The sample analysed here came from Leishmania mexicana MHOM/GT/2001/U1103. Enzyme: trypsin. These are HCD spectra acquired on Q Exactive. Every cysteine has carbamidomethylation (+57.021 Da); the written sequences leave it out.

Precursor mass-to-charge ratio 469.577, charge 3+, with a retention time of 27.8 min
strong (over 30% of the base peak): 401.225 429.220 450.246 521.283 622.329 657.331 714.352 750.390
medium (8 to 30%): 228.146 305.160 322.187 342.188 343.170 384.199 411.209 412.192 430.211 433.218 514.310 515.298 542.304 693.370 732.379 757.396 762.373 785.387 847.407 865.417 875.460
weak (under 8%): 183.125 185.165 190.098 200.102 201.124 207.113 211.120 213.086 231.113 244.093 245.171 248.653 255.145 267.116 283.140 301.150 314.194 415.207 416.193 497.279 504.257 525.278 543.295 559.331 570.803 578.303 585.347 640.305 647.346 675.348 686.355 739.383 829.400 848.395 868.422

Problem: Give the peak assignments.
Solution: internal AQ (200.102), internal SI (201.124), b2-17 (211.120), b2 (228.146), internal N[Deamidated]GA (244.093), internal TAQ-18 (283.140), internal TAQ (301.150), y2-17 (305.160), a3 (314.194), y2 (322.187), b3 (342.188), a4 (401.225), b4-18 (411.209), b4-17 (412.192), b4 (429.220), y3 (450.246), y4-17 (504.257), a5 (514.310), y4 (521.283), b5-17 (525.278), b5 (542.304), y5 (622.329), b6-17 (640.305), b6 (657.331), a7 (686.355), y6 (693.370), b7 (714.352), y7-18 (732.379), y7 (750.390), a8 (757.396), b8 (785.387), y8-18 (847.407), y8-17 (848.395), y8 (865.417), b9-18 (868.422)

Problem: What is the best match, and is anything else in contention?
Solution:
- RANSIN[Deamidated]GATAQFR | 0.98

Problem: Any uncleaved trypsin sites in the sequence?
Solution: Missed after R1; count 1.

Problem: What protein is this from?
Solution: Flagellum targeting protein kharon1 (LMXM_36_5850, E9AU20), residues 155 to 167.

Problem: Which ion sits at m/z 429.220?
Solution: The signal at m/z 429.220 corresponds to b4, namely the first 4 residues (RANS), charge 1+.

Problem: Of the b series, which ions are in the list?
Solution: b2, b3, b4, b5, b6, b7 and b8.